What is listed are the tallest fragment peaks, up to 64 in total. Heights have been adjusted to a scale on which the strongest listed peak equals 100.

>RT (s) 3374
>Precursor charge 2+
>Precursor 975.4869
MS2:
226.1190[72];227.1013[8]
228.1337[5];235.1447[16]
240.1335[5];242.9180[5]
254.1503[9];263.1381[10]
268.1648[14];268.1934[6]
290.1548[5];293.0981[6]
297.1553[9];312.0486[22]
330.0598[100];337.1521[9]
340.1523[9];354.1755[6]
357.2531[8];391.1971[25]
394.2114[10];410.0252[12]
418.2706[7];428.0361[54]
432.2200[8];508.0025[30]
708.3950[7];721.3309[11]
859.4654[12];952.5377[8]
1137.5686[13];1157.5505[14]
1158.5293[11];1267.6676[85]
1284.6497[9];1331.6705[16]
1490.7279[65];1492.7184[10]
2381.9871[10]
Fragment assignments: y3 +EQR 432.2200, y7 859.4654, y11 1331.6705, b2 +YV 263.1381, b3 +Q 391.1971, y11-CH4SO 1267.6676, a2 235.1447
Best candidate: YVQIDPEM[+15.9949]VSVQLEQR, fairly confident
Modifications: oxidation on M8; Chemical formula: C84H136N22O29S; Monoisotopic mass: 1948.9564 Da; Intensity explained: 23%; Bonds covered: 5 of 15; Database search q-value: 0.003

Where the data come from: Proteolysis was carried out with trypsin.